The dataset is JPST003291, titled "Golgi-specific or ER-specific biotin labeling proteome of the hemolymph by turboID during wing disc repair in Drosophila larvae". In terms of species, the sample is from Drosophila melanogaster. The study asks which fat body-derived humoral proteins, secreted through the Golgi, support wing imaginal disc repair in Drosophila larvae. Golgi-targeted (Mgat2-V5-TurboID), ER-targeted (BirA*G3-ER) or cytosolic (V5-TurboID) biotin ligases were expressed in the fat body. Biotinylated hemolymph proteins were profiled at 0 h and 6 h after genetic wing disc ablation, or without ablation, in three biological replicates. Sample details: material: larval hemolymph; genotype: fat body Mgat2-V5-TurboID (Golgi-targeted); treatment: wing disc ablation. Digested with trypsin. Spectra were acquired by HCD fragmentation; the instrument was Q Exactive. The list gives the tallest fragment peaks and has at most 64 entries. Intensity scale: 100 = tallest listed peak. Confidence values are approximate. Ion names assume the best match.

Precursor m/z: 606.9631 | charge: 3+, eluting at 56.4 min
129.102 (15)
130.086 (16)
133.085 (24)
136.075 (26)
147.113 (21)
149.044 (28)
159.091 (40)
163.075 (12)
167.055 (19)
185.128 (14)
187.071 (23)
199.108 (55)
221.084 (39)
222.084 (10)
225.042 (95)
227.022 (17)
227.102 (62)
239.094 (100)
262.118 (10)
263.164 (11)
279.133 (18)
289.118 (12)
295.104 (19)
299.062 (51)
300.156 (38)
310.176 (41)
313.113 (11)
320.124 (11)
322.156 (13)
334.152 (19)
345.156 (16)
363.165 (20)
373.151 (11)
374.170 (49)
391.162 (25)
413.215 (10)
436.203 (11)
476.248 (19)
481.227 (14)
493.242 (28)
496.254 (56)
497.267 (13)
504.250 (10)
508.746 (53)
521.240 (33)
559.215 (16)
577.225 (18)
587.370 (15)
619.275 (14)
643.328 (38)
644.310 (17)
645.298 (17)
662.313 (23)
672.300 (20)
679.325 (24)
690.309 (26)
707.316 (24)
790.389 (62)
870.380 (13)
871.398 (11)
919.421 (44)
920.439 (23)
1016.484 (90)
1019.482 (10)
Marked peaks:
ion	m/z
y1	147.113
y2	310.176
y3	496.254
y4	643.328
y5	790.389
y6	919.421
y7	1016.484
y7^2	508.746
b2	185.128
b3	300.156
b5	504.250
b7	690.309
y1-H2O	129.102
y1-NH3	130.086
b7-H2O	672.300
a5	476.248
a7	662.313
int(GFG)	262.118
int(N[+0.9840]GF)	320.124
int(PEF)	374.170
int(AN[+0.9840]GF)	391.162
int(PEFF)	521.240
int(PEFFW)	707.316
int(PEFFWY)	870.380
imm Y	136.075
imm W	159.091
Candidates, best first:
- LAN[+0.9840]GFGEIPEFFWYK | firm
PTMs: deamidation on N3
Precursor mass error: +0.5 ppm
Explained intensity: 47%
Source protein: Larval serum protein 1 gamma chain (Lsp1gamma, P11997)
Protein's organism: Drosophila melanogaster
Stretches of unproven order: L1-A2, G4-F5, G6-E7